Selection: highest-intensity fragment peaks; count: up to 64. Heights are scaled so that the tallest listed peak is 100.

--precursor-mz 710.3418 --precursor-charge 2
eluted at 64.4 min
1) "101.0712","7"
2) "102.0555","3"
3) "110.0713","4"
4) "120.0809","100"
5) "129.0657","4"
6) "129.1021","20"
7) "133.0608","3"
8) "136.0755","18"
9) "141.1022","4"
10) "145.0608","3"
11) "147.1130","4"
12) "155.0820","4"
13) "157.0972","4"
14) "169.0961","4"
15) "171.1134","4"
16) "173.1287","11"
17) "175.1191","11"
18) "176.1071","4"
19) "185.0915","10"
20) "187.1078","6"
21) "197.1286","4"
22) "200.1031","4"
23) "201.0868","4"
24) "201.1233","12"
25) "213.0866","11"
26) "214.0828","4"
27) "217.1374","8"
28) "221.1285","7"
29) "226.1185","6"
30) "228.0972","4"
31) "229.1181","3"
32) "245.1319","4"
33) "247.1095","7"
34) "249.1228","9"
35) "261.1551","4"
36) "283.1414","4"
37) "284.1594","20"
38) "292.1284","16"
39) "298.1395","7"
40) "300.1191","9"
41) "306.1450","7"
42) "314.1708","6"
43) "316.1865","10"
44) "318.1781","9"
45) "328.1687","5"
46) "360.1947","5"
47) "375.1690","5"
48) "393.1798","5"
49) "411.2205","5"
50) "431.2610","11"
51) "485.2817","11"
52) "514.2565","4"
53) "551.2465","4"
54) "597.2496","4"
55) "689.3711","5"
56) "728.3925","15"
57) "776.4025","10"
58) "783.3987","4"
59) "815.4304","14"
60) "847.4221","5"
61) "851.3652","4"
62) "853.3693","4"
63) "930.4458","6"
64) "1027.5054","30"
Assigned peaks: y1 at 147.1130, y2 at 261.1551, y3 at 318.1781, y4 at 431.2610, y7 at 728.3925, y8 at 815.4304, y9 at 930.4458, y10 at 1027.5054, y10^2 at 514.2565, b2 at 145.0608, b3 at 292.1284, b4 at 393.1798, y1-H2O at 129.1021, b4-H2O at 375.1690, internal-PA-CO at 141.1022, internal-SP-CO at 157.0972, internal-PA at 169.0961, internal-LG at 171.1134, internal-SP at 185.0915, internal-AE at 201.0868, internal-PD at 213.0866, internal-FT-CO at 221.1285, internal-FT at 249.1228, internal-PAE at 298.1395, internal-PDS at 300.1191, internal-GFT at 306.1450, internal-AEL at 314.1708, internal-PAEL at 411.2205, internal-PDSPAE at 597.2496, immonium E at 102.0555, immonium F at 120.0809
Best hit: SGFTPDSPAELGNK [99%]
Modifications: none
Molecular formula: C61H94N16O23
Calculated monoisotopic mass: 1418.6678 Da
Error: +0.9 ppm
Share of listed intensity explained: 61%
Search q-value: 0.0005
Peptide ends: one end was not made by the enzyme
Residues the ladder does not order: S1-G2, P8-E10

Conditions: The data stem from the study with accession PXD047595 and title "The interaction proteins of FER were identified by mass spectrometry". The origin of the sample is Arabidopsis thaliana. Protease: trypsin. The fragmentation method was HCD, and the measurements were made on Q Exactive Plus.